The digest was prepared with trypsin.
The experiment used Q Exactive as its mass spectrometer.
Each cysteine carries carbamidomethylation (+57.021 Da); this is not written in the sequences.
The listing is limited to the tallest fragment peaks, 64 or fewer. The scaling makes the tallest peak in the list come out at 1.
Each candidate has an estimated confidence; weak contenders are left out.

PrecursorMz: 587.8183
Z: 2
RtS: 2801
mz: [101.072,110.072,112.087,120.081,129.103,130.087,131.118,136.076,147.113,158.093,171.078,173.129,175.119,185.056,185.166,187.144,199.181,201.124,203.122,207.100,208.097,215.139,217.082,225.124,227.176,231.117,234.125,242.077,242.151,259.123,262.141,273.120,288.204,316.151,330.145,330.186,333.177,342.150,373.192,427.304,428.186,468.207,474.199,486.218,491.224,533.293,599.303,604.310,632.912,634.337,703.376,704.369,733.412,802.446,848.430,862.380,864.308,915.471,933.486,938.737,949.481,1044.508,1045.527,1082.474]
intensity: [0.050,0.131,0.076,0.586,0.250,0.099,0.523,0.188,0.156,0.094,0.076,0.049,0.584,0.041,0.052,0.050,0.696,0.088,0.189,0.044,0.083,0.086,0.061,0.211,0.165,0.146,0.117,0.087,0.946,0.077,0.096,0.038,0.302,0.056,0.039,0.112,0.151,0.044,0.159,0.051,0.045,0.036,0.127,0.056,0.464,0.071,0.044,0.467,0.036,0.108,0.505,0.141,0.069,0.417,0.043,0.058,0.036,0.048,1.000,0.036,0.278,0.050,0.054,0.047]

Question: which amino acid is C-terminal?
Residue: arginine (R).

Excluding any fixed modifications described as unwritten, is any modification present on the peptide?
No modifications to list.

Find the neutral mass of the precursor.
Computed: 1173.622 Da. Method: (m/z − 1.00728) × 2.

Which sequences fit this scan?
LQMVVLGSGDR (prob. 0.99)

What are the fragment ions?
101.072 imm(Q), 112.087 imm(R-NH3), 158.093 y1-NH3, 175.119 y1, 203.122 internal-MV-CO, 225.124 b2-NH3, 231.117 internal-MV, 242.151 b2, 273.120 y2-NH3, 330.145 y3-NH3, 330.186 internal-MVV, 373.192 b3, 474.199 y5-NH3, 491.224 y5, 604.310 y6, 703.376 y7, 802.446 y8, 915.471 y9-H2O, 933.486 y9

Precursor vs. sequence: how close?
Error +3.8 ppm vs. calculated m/z 587.8161.

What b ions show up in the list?
b2 and b3.

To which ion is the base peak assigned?
The peak at m/z 933.486 is y9: the last 9 residues (MVVLGSGDR), charge 1+.